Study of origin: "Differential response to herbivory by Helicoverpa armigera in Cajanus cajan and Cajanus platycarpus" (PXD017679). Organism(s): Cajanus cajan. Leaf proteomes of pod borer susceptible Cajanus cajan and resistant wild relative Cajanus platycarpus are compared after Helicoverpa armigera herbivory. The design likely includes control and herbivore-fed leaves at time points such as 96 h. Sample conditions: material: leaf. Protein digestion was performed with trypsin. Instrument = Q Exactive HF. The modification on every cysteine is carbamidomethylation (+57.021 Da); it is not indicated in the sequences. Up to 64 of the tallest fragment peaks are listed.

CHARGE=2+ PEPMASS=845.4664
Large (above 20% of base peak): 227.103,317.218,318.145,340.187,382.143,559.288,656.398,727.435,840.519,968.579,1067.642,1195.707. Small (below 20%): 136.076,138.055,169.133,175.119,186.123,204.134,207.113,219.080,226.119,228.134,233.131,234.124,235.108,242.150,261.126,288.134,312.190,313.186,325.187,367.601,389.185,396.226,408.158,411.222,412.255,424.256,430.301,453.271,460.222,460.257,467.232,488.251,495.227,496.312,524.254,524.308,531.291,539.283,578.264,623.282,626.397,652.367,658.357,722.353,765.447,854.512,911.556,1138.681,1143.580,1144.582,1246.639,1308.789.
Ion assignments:
ion	m/z
y2 +GK	204.134
y3 +L	317.218
y4 +I	430.301
y6 +PE	656.398
y7 +A	727.435
y8 +I	840.519
y9 +A	911.556
y10 +G	968.579
y11 +V	1067.642
y12 +A	1138.681
y13 +G	1195.707
y14 +L	1308.789
b2 +YA	235.108
b3 +M(+15.99)	382.143
b4 +L	495.227
b6 +GA	623.282
b7 +V	722.353
y2-H2O	186.123
b3-CH4SO	318.145
b5-CH4SO	488.251
b6-CH4SO	559.288
b7-CH4SO	658.357
a2	207.113
a4	467.232
AM(+15.99) internal	219.080
PE internal	227.103
GAV internal	228.134
M(+15.99)L-CO internal	233.131
LGA internal	242.150
M(+15.99)L internal	261.126
GAIA internal	313.186
PEI internal	340.187
AM(+15.99)LG internal	389.185
IAPE internal	411.222
PEIL internal	453.271
imm Y	136.076
Top hit: YAM(+15.99)LGAVGAIAPEILGK - confident
Calculated mass: 1688.9171 Da; Share of listed intensity explained: 81%; Organism: Cajanus cajan; Residues whose order the peaks leave open: Y1-A2, P12-E13, G16-K17